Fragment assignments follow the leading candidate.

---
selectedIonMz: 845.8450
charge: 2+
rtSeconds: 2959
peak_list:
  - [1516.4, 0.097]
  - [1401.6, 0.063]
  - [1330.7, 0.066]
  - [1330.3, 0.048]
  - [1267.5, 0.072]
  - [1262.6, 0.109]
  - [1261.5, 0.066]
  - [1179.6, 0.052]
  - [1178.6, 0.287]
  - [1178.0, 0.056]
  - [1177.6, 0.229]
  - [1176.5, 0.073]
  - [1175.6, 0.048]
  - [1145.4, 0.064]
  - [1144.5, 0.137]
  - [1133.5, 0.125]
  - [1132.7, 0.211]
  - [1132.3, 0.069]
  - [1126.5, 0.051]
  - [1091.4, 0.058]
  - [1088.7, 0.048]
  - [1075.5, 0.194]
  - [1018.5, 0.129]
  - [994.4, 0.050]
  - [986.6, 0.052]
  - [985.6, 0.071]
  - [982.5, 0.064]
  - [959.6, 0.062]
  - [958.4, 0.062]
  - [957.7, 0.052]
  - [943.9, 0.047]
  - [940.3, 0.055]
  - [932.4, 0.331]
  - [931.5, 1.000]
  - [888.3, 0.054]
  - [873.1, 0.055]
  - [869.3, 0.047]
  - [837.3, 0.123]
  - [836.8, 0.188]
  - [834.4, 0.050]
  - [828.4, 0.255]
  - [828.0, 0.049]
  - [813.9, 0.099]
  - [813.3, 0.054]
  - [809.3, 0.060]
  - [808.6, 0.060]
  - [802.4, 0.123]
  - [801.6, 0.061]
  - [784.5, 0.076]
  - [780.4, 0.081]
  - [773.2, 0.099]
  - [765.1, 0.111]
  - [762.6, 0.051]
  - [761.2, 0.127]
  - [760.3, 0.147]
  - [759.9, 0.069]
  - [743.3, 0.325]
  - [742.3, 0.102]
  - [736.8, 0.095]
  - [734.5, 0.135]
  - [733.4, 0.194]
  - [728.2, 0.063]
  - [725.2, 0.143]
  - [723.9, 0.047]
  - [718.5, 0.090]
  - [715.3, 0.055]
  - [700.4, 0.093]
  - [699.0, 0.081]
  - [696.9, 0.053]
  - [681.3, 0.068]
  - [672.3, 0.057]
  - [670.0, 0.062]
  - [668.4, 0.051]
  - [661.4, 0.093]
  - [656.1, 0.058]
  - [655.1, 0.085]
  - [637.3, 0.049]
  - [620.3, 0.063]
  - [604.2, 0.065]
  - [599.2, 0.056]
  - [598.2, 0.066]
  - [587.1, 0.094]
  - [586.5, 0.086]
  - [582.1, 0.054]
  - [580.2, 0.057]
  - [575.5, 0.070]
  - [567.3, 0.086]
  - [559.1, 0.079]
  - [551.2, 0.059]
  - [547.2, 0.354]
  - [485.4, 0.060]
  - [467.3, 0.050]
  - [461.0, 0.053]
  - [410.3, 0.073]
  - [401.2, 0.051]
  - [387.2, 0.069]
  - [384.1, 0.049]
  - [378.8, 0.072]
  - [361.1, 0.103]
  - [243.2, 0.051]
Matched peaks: [(931.5, "y8"), (547.2, "y4"), (932.4, "y8 iso1"), (743.3, "b8-NH3"), (1132.7, "y11"), (733.4, "y6"), (1075.5, "y10"), (836.8, "prec-H2O^2"), (760.3, "b8"), (1144.5, "b12"), (1018.5, "y9"), (1133.5, "y11 iso1"), (742.3, "b8-H2O"), (655.1, "b7-H2O"), (1330.7, "b13"), (598.2, "b6-H2O"), (1145.4, "b12 iso1"), (1401.6, "b14"), (958.4, "b10"), (715.3, "y6-H2O"), (940.3, "b10-H2O"), (1126.5, "b12-H2O"), (834.4, "y7")]
Putative peptide: ANDEEGGSPTGEWADR
Probability correct: 0.99
Calculated mass: 1689.6867 Da; Precursor error: -6.6 ppm; Backbone bonds with an ion: 9 of 15; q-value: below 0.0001; Observed mass: 1689.675 Da

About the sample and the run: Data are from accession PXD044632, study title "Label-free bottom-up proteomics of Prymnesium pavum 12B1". Origin (species): Prymnesium parvum. Bottom-up label-free proteomics of the haptophyte alga Prymnesium parvum strain 12B1, aimed at finding tryptic peptides that confirm expression of the putative giant PKZILLA polyketide synthase proteins. One cell pellet was digested and injected three times as technical replicates. Conditions of this sample: strain: 12B1; material: lyophilized cell pellet; extract: tryptic peptides (urea/SDS lysate). Protease for the digest: trypsin. Which instrument and fragmentation? Orbitrap Fusion and CID. MS2 resolution: low (0.5 m/z tolerance).